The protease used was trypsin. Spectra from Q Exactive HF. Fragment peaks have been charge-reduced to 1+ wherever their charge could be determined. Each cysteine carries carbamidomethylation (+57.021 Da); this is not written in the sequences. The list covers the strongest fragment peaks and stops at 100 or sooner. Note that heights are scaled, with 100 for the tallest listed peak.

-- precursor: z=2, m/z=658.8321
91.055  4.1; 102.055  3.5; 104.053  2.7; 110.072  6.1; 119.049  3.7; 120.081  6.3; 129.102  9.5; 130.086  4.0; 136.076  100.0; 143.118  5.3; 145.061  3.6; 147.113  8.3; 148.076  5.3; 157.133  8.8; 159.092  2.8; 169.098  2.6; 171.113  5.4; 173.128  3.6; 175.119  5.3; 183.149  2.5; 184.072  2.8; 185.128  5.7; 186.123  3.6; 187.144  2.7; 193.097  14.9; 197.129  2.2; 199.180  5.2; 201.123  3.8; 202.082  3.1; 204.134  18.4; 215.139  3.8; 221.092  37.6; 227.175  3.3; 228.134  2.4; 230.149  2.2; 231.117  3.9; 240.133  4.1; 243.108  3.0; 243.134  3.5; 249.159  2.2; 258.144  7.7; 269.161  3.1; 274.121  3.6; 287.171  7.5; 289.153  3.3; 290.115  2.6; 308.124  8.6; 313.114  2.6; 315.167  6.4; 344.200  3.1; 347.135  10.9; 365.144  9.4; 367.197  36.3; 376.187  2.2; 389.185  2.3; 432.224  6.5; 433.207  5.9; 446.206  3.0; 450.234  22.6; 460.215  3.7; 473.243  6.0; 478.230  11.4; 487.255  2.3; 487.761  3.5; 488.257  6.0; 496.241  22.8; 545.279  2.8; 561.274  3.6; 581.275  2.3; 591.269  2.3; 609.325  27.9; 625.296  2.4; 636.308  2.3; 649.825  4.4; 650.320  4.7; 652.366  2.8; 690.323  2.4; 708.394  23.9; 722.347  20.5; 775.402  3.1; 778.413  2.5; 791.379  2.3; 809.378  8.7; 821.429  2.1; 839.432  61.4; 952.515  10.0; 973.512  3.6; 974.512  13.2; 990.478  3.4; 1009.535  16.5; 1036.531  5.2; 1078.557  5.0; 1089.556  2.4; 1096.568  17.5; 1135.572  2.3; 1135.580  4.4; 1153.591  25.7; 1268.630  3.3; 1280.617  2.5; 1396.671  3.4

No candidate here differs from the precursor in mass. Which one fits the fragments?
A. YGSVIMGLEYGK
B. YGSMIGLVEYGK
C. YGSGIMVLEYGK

Answer: C
Match counts for b and y ions: 11 for A, 12 for B and 16 for C.

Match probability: 0.99
Fragment ions: {"102.055": "Imm-E", "104.053": "Imm-M", "129.102": "y1-H2O", "130.086": "y1-NH3", "136.076": "Imm-Y", "143.118": "internal-GI-CO", "145.061": "internal-GS", "147.113": "y1", "171.113": "internal-GI", "184.072": "internal-GSG-H2O", "186.123": "y2-H2O", "193.097": "a2", "202.082": "internal-GSG", "204.134": "y2", "215.139": "internal-LE-CO", "221.092": "b2", "231.117": "internal-MV", "240.133": "internal-SGI-H2O", "243.134": "internal-LE", "258.144": "internal-SGI", "290.115": "b3-H2O", "308.124": "b3", "315.167": "internal-GSGI", "344.200": "internal-IMV", "347.135": "b4-H2O", "365.144": "b4", "367.197": "y3", "389.185": "internal-SGIM", "450.234": "a5", "460.215": "b5-H2O", "473.243": "internal-MVLE", "478.230": "b5", "496.241": "y4", "609.325": "y5", "649.825": "precursor-H2O++", "650.320": "precursor-NH3++", "690.323": "b7-H2O", "708.394": "y6", "821.429": "b8", "839.432": "y7", "952.515": "y8", "1009.535": "y9", "1078.557": "y10-H2O", "1096.568": "y10", "1135.580": "y11-H2O", "1153.591": "y11"}